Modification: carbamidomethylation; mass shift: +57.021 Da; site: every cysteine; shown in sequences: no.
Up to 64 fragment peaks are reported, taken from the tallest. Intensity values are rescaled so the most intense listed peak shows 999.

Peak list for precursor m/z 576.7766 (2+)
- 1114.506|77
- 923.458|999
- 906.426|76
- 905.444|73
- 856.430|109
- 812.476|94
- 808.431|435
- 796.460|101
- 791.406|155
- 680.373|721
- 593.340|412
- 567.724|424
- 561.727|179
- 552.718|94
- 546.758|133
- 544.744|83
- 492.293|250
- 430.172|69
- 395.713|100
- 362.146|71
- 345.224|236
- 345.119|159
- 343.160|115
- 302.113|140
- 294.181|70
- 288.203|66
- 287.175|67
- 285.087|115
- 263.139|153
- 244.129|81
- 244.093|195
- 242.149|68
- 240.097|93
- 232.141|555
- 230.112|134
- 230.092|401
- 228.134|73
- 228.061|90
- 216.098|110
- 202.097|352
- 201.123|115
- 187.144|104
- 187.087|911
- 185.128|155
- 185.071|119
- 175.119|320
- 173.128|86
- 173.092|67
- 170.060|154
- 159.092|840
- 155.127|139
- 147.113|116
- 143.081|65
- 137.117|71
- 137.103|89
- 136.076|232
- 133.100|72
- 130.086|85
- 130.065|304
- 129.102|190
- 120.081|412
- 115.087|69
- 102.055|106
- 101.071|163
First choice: [Carbamyl]-WDQSTFIGR
Probability correct: 60%
Competing matches: [Carbamyl]-WDQSTFLGR [35%]
The sequence fits with Ile and with Leu.
Observed mass: 1151.539 Da
Peak annotations (best match): 101.07 [immonium Q], 120.08 [immonium F], 159.09 [immonium W], 175.12 [y1+], 202.10 [a1+], 216.10 [int QS], 230.09 [b1+], 232.14 [y2+], 244.09 [int DQ], 345.12 [b2+], 345.22 [y3+], 395.71 [y7-H2O++], 492.29 [y4+], 593.34 [y5+], 680.37 [y6+], 791.41 [y7-NH3+], 808.43 [y7+], 905.44 [y8-H2O+], 906.43 [y8-NH3+], 923.46 [y8+]

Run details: The sample material stems from Homo sapiens. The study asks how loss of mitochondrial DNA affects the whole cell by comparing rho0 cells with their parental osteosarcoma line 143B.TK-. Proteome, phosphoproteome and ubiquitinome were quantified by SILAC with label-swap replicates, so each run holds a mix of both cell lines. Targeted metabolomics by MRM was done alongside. Protein digestion was performed with trypsin. Peptides were fragmented with HCD.